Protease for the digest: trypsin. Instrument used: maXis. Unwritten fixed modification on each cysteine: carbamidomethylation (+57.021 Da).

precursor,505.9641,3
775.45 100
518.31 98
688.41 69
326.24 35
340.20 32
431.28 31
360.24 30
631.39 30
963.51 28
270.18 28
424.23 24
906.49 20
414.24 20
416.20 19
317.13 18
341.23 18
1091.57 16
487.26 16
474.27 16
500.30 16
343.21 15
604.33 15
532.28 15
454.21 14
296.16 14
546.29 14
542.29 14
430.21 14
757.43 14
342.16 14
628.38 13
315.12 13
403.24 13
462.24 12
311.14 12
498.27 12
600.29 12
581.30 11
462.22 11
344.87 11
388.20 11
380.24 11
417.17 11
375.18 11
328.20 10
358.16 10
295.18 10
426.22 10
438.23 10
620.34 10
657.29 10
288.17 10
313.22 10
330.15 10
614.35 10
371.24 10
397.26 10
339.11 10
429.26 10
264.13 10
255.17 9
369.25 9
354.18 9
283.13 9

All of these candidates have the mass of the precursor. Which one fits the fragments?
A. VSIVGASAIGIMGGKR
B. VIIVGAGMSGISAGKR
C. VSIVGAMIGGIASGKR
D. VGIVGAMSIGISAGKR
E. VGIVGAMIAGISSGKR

The answer is VIIVGAGMSGISAGKR, option B.

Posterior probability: 99%
Peak identities:
y8: 775.45
y5: 518.31
y7: 688.41
b3: 326.24
y4: 431.28
y3: 360.24
y6: 631.39
y10: 963.51
internal IVG: 270.18
y9: 906.49
internal GAGM: 317.13
y12: 1091.57
y5-H2O: 500.30
y12(2+): 546.29
y8-H2O: 757.43